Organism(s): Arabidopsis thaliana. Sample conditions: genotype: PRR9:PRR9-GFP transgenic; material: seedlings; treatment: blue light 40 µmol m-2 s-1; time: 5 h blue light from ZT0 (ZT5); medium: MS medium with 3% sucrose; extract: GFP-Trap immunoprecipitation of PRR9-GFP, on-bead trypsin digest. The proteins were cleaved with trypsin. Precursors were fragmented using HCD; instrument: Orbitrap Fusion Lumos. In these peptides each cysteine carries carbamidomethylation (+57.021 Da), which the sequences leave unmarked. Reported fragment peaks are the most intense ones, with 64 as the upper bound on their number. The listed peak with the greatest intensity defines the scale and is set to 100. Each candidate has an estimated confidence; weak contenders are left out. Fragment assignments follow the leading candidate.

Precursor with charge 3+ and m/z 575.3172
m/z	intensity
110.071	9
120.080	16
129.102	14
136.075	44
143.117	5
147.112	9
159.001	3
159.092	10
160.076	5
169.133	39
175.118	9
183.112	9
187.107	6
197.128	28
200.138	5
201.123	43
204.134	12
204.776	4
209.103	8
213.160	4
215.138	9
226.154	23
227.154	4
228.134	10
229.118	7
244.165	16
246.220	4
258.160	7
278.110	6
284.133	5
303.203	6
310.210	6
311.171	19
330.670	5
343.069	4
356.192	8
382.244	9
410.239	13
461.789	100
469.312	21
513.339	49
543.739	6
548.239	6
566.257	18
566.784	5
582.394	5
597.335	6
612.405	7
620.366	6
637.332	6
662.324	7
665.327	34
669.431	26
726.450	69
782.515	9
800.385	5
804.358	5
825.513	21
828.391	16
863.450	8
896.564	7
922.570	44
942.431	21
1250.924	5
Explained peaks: {"y1+": 147.112, "y2+": 244.165, "y4+": 469.312, "y5+": 582.394, "y6+": 669.431, "y7+": 782.515, "y8+": 896.564, "b2+": 209.103, "b5+": 566.257, "b6+": 665.327, "b7+": 828.391, "b8+": 942.431, "y1-H2O+": 129.102, "y2-H2O+": 226.154, "b5-H2O+": 548.239, "a6+": 637.332, "imm H": 110.071, "imm Y": 136.075}
Shortlist:
1. HAIEDVYNISLPKPK (99%)
Chemical formula: C79H126N20O23
Neutral mass: 1722.930 Da
Order taken from the database: H1-A2, I3-D5, P12-K13
Probably mixed in: EVPVNVPIVGK/2 at m/z 575.85, with y2+ 204.134, b2+ 229.118, y3+ 303.203, y5+ 513.339, y6+ 612.405, y7+ 726.450, y8+ 825.513, y9+ 922.570